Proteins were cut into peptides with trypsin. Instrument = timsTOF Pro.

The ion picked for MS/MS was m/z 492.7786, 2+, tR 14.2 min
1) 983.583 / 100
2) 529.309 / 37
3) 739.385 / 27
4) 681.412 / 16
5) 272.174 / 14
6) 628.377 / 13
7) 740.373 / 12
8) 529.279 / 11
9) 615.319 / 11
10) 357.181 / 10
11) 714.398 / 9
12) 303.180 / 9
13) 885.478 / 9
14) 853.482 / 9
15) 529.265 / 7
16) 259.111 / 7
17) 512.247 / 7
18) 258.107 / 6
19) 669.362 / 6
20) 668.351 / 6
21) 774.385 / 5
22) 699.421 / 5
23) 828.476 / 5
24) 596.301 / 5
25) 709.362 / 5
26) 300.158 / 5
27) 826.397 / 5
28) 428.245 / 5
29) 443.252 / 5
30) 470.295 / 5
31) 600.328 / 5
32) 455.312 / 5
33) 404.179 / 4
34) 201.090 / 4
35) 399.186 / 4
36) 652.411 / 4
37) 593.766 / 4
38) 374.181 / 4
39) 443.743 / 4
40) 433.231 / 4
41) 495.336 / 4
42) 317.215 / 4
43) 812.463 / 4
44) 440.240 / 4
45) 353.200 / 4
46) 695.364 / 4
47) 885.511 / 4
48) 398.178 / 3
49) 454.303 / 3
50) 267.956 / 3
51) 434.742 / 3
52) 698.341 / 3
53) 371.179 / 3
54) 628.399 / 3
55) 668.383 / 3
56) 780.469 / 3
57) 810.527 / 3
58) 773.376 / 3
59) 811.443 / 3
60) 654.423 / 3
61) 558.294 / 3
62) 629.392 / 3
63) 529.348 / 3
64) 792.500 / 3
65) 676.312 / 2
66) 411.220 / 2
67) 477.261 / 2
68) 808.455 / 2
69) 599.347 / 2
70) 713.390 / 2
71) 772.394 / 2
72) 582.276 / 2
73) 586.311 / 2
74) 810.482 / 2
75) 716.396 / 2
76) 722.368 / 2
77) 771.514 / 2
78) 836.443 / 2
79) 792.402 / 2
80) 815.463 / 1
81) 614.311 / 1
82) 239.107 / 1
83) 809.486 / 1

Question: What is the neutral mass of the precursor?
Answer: M = (m/z − 1.00728) × 2 = 983.543 Da.

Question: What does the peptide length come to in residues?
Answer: Number of residues: 9.

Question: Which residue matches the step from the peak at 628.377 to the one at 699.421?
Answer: Delta = 71.044; match: alanine (A) (residue mass 71.037).

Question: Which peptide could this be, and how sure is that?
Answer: VGEAVKEPR
ID confidence: 0.99

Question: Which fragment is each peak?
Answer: 272.174 [y2], 300.158 [internal-EAV], 357.181 [b4], 434.742 [y8-17^2], 443.252 [y8^2], 529.309 [y4], 628.377 [y5], 681.412 [y6-18], 695.364 [b7-18], 699.421 [y6], 713.390 [b7], 811.443 [y7-17], 828.476 [y7], 885.478 [y8]

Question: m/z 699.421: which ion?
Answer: The signal at m/z 699.421 corresponds to y6, namely the last 6 residues (AVKEPR), charge 1+.

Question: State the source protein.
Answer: Two-component receiver protein CleD (cleD, A0A0H3CCM2), residues 216 to 224.